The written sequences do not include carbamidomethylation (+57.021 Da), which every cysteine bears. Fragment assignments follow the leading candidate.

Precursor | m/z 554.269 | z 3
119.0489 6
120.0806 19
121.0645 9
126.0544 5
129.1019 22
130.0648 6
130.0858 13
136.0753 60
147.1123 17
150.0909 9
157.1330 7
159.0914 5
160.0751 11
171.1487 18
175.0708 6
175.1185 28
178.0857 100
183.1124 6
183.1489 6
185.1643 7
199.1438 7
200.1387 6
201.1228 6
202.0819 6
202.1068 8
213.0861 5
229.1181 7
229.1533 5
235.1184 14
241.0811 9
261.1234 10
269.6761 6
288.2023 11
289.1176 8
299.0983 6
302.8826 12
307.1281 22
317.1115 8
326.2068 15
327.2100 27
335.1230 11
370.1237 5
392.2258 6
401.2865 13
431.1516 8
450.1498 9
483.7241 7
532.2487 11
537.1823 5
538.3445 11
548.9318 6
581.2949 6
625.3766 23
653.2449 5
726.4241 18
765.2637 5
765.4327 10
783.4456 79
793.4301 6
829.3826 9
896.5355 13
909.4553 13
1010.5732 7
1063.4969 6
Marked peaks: y1 +R 175.1185, y2 +L 288.2023, y3 +L 401.2865, y4 +H 538.3445, y4++ 269.6761, y5 +S 625.3766, y6 +T 726.4241, y7 +G 783.4456, y7++ 392.2258, y8 +L 896.5355, y9 +N 1010.5732, b2 +[+42.0106]-YE 335.1230, b3 +D 450.1498, b4 +S 537.1823, b6 +NN 765.2637, y7-H2O 765.4327, b2-H2O 317.1115, a1 178.0857, a2 307.1281, internal SN 202.0819, internal DSNN 431.1516, imm Y 136.0753
Candidate: [+42.0106]-YEDSNNLGTSHLLR - 0.90
Mods: acetylation on the N-terminus; Chemical formula: C70H109N21O26; Calculated monoisotopic mass: 1659.7853 Da; Explained intensity: 54%; Cleavages seen: 12 of 13; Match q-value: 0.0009; Organism: Mus musculus; Neutral mass: 1659.785 Da; Stretches of unproven order: Y1-E2

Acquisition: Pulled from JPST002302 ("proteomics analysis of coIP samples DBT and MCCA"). Sampled organism(s): Mus musculus. Experimental condition: treatment: anti-MCCA antibody pull-down. The protease here was trypsin. Instrument = Q Exactive; fragmentation = HCD.